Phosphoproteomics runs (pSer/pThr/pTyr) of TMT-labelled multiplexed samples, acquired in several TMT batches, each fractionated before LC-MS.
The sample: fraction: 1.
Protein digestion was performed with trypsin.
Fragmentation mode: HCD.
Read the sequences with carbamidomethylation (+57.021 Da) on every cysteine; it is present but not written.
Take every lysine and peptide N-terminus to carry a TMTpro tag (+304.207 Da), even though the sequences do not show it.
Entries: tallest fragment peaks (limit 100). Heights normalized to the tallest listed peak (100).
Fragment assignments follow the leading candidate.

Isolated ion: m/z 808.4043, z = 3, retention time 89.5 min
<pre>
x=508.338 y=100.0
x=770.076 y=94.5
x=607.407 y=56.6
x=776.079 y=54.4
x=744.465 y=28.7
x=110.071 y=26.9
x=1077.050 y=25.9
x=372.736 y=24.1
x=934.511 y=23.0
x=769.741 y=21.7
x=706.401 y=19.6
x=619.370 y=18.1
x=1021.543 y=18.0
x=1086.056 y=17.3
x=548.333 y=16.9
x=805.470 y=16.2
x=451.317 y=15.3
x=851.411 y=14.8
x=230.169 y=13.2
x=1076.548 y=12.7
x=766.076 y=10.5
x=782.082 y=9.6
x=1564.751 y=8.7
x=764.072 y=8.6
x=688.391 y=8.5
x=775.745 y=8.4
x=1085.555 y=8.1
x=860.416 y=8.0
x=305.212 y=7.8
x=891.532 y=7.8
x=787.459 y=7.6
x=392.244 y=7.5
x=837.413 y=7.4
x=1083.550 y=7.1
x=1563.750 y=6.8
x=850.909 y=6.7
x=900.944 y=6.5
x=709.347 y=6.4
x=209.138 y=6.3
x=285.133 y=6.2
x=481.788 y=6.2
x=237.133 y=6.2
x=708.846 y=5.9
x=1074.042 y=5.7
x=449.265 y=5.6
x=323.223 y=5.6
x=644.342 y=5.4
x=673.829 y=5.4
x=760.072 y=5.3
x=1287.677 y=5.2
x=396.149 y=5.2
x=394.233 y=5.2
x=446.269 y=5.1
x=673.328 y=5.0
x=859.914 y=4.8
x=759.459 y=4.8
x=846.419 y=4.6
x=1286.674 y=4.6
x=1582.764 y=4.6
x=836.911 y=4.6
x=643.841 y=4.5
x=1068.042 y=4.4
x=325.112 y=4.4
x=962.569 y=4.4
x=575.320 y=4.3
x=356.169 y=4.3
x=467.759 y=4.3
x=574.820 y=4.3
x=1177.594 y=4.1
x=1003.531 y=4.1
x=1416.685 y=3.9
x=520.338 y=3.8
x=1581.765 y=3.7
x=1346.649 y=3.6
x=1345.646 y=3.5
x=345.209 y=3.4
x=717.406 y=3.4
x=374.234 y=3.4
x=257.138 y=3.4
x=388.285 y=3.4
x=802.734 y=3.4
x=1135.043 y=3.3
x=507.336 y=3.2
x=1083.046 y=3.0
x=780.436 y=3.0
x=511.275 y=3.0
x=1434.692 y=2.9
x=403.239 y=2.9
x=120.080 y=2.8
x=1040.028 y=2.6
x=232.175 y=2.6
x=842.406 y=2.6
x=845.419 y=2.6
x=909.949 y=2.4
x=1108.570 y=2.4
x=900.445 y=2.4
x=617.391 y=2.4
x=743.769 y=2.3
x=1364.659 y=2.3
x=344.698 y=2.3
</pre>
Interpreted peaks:
451.317 y1 +K
508.338 y2 +G
607.407 y3 +V
744.465 y4 +H
372.736 y4++
891.532 y5 +F
446.269 y5++
962.569 y6 +A
481.788 y6++
574.820 y8++ +GE
392.244 b1 +S
449.265 b2 +G
548.333 b3 +V
619.370 b4 +A
706.401 b5 +S
805.470 b6 +V
934.511 b7 +E
1021.543 b8 +S
1108.570 b9 +S
688.391 b5-H2O
787.459 b6-H2O
1003.531 b8-H2O
1177.594 b10-H3PO4
1434.692 b13-H3PO4
1581.765 b14-H3PO4
859.914 b15-H3PO4++
520.338 a3
775.745 p-H3PO4+++
802.734 p-NH3+++
209.138 internal-HV-CO
237.133 internal-HV
257.138 internal-FH-CO
285.133 internal-FH
356.169 internal-AFH
110.071 immonium H
120.080 immonium F
305.212 tag ion
575.320 y8++ isotope
860.416 b15-H3PO4++ isotope
1582.764 b14-H3PO4 isotope
Proposed peptides:
1. SGVASVESSS[Phospho]GEAFHVGK - 0.90
2. SGVASVESS[Phospho]SGEAFHVGK - 0.05
Elemental formula: C89[13C]14H166N23[15N]4O37P
Calculated monoisotopic mass: 2422.2027 Da
Precursor error: -4.8 ppm
Share of listed intensity explained: 51%
Backbone bonds with an ion: 16 of 17
Precursor neutral mass: 2422.191 Da
Stretches of unproven order: G11-E12